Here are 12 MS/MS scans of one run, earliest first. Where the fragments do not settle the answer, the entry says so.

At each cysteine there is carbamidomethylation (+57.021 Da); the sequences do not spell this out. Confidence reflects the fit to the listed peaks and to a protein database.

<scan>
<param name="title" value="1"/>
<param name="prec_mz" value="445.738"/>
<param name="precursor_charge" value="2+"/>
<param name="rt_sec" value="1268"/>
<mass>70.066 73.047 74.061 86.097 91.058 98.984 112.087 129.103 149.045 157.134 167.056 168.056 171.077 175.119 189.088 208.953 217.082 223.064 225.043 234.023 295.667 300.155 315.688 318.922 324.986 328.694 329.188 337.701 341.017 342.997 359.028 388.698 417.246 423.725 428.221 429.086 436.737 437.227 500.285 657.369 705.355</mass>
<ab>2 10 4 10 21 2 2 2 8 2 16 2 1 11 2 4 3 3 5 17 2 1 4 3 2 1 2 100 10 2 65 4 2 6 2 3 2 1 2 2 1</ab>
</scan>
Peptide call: no reliable match

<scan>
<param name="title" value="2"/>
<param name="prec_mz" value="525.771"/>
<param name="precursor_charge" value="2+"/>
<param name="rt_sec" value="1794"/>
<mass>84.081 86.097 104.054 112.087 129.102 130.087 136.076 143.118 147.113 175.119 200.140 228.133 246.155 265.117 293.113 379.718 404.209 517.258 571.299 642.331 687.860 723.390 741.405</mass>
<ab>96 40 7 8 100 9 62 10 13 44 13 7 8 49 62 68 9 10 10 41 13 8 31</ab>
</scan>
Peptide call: not identified

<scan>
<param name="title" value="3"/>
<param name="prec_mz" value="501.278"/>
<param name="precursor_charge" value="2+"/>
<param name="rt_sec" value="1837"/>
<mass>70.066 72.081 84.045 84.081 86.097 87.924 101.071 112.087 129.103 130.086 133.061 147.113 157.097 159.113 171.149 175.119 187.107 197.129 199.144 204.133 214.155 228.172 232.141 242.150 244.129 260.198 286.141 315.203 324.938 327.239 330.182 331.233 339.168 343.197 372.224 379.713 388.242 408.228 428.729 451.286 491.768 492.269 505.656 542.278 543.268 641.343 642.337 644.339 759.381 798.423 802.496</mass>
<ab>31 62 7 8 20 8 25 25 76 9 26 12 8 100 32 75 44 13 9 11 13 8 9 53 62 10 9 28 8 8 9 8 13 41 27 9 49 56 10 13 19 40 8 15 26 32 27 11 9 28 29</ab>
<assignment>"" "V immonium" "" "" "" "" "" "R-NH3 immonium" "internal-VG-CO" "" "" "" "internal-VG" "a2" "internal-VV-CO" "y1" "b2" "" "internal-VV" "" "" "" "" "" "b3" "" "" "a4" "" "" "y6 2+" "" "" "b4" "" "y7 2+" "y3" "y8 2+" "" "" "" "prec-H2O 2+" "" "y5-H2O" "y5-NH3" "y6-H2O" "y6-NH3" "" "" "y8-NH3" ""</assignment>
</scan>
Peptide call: SVGVVGDGRR, fair, 75%

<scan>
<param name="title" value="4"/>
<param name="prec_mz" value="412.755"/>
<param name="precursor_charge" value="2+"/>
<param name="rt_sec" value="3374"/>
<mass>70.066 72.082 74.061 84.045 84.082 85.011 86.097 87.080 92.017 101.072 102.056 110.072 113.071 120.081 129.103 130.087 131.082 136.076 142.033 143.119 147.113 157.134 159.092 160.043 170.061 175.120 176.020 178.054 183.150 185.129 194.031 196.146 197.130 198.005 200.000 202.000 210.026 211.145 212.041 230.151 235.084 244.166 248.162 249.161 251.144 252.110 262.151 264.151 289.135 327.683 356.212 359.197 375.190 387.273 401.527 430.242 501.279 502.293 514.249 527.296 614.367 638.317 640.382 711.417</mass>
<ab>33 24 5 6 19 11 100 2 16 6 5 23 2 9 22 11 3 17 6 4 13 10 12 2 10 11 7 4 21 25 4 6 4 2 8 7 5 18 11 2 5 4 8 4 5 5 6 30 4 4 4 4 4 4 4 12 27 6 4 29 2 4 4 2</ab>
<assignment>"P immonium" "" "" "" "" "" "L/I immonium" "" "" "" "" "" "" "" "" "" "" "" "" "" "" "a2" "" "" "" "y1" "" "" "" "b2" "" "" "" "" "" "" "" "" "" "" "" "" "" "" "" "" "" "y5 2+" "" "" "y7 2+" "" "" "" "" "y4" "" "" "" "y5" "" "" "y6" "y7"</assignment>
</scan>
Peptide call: IALPPSAR, fair, 65%

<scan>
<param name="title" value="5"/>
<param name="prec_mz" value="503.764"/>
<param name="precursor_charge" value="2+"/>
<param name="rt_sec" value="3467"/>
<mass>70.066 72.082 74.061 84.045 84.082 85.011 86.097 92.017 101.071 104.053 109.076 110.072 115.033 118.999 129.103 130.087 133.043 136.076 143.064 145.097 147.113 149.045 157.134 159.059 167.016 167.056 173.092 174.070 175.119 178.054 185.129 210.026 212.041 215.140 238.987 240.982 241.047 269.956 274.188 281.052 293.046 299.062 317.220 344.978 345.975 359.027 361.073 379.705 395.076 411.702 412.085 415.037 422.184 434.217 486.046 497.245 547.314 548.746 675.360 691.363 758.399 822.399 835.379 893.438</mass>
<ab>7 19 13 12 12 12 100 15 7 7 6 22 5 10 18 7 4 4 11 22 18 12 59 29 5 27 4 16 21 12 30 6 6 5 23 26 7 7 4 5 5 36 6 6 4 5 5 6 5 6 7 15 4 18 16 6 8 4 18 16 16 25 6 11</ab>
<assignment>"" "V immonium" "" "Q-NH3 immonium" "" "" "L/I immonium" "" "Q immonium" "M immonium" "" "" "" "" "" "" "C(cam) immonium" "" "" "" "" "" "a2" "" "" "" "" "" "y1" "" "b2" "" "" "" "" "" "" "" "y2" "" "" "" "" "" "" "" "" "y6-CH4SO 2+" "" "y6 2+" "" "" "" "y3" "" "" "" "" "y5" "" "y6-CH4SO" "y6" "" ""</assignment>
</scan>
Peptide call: AIM(ox)QLCVR, tentative, 55%

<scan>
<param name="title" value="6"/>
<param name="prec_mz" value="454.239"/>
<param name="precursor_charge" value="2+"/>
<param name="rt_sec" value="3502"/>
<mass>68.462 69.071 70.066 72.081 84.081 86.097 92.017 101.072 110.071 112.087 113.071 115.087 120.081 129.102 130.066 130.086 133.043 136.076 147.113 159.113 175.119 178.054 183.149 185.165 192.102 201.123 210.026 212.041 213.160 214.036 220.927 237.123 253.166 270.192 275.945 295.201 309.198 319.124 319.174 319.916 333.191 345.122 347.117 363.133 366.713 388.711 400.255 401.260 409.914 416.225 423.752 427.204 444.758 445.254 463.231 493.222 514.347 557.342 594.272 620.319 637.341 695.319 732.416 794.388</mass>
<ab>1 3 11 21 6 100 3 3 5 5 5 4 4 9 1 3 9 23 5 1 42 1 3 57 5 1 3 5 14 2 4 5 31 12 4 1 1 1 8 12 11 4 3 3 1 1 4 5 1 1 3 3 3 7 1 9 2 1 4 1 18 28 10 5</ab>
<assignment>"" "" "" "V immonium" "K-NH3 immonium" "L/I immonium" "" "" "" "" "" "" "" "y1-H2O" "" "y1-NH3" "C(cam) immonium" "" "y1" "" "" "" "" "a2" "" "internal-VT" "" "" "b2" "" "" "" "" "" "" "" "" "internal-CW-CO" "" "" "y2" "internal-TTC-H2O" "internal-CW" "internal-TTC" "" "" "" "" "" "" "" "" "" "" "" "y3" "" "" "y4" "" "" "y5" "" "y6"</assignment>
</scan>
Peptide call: IVTTCWK, good, 95%
Modifications: only the fixed ones | Monoisotopic mass: 906.4633 Da | Matched intensity: 52%

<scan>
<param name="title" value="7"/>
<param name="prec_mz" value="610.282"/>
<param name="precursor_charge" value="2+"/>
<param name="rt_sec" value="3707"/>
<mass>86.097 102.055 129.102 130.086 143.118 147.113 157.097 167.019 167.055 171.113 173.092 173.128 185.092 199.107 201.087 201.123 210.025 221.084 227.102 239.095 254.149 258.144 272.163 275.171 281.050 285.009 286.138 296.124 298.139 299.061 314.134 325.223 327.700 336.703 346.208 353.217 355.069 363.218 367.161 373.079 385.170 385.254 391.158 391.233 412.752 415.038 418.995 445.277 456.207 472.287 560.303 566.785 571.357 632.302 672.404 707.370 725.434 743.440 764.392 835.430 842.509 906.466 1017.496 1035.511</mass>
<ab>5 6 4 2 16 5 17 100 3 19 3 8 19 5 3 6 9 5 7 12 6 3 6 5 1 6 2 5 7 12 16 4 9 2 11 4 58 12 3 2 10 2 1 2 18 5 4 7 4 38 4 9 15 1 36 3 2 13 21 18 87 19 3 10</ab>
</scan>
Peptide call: unidentified

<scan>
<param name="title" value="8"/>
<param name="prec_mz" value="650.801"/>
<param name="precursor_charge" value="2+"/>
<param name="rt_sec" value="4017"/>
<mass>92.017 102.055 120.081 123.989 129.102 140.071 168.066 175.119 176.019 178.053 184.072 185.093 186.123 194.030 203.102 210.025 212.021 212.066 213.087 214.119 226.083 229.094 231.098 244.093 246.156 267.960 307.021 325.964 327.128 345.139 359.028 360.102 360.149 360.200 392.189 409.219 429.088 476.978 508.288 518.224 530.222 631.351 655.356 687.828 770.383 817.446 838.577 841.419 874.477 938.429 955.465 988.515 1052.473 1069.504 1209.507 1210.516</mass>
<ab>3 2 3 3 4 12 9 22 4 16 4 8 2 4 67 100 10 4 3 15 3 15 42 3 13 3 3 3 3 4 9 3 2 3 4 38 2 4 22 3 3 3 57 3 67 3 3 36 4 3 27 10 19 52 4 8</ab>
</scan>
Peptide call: unknown
A peptide near this m/z would explain some peaks: TENNADFVYAR, 2+, precursor 650.30. Ions: 175.119: y1, 231.098: b2, 246.156: y2, 345.139: b3, 409.219: y3, 508.288: y4, 530.222: b5, 655.356: y5, 770.383: y6, 841.419: y7, 955.465: y8, 1069.504: y9

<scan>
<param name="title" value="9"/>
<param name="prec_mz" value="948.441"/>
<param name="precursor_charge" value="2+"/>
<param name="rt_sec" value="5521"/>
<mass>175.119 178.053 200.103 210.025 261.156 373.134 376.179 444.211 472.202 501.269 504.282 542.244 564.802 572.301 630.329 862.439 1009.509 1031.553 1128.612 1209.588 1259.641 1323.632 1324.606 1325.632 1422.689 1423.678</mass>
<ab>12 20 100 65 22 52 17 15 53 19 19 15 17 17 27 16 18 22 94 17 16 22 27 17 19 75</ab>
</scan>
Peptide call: unknown

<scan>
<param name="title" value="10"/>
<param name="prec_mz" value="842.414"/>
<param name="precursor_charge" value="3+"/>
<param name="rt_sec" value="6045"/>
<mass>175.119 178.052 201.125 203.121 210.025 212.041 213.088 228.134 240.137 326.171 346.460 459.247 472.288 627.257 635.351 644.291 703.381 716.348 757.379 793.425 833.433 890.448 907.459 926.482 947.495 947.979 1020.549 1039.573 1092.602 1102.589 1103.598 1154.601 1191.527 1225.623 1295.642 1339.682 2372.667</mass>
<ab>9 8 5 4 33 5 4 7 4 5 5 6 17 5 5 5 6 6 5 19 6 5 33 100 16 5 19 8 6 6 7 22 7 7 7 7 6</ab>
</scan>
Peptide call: no reliable match

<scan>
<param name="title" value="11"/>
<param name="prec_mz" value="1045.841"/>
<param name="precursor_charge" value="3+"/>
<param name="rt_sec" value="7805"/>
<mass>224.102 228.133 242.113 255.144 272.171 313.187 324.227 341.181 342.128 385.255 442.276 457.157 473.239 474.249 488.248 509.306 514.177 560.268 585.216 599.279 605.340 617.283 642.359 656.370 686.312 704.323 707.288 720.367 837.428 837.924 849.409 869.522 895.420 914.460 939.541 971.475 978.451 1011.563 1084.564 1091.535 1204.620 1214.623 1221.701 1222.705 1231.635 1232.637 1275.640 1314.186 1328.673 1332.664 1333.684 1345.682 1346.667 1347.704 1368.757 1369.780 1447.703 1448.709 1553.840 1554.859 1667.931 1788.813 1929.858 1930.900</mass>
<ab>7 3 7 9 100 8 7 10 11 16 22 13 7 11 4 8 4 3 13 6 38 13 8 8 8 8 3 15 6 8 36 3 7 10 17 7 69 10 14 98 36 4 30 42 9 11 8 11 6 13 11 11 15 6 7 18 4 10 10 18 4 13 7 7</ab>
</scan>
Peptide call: no confident match

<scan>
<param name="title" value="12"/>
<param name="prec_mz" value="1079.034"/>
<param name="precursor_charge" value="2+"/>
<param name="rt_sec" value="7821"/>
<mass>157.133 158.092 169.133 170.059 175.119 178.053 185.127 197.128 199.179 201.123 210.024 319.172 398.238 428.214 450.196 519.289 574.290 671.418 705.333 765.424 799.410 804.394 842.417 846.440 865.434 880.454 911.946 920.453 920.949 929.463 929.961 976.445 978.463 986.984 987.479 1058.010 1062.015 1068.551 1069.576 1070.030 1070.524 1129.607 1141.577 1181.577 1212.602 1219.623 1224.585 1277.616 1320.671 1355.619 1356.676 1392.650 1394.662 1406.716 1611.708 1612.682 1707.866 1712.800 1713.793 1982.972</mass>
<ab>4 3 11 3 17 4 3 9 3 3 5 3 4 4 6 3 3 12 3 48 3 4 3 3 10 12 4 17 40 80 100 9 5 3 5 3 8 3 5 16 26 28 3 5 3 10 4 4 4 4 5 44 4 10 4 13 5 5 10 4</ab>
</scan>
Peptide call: not identified

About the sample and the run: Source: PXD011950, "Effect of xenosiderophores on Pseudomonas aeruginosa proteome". Source organism: Pseudomonas aeruginosa PAO1. The sample: strain: PAO1; material: cell lysate; medium: iron-starvation medium. The digesting enzyme was trypsin. Instrument of acquisition: Q Exactive.